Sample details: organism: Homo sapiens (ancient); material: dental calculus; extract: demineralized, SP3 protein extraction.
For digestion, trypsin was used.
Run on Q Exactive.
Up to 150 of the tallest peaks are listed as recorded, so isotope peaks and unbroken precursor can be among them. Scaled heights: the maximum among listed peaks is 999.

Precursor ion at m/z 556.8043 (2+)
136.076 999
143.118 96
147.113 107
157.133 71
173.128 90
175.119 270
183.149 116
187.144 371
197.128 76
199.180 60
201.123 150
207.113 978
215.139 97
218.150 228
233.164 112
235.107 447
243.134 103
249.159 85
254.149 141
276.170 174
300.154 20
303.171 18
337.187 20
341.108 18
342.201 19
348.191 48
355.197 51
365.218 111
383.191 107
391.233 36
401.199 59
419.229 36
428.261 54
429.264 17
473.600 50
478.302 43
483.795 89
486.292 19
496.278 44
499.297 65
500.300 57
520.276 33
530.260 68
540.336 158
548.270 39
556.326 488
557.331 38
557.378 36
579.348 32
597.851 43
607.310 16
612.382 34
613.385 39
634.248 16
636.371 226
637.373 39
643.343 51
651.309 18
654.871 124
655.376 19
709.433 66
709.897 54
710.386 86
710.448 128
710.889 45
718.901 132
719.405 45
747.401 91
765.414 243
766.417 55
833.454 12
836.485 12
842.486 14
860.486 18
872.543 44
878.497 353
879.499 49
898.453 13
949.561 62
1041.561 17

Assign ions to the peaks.
136.08 [Imm-Y], 187.14 [internal TL-CO], 197.13 [internal TL-H2O], 201.12 [y2-NH3], 207.11 [a2], 215.14 [internal TL], 218.15 [y2], 235.11 [b2], 243.13 [internal LE], 276.17 [internal FK], 300.15 [internal LEG], 348.19 [b3], 365.22 [y3], 419.23 [internal GTLF], 478.30 [y4], 579.35 [y5], 636.37 [y6], 637.37 [y6 13C], 747.40 [y7-H2O], 765.41 [y7], 766.42 [y7 13C], 860.49 [y8-H2O], 878.50 [y8], 879.50 [y8 13C], 1041.56 [y9]

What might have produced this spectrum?
AYLEGTLFKA
Assignment confidence: 0.99
Other contenders: none

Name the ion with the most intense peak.
You are looking at Imm-Y at m/z 136.076, which corresponds to the immonium ion of tyrosine.

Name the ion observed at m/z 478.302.
mz=478.302; ion=y4; description=the last 4 residues (LFKA), charge 1+

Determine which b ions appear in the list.
b2 and b3.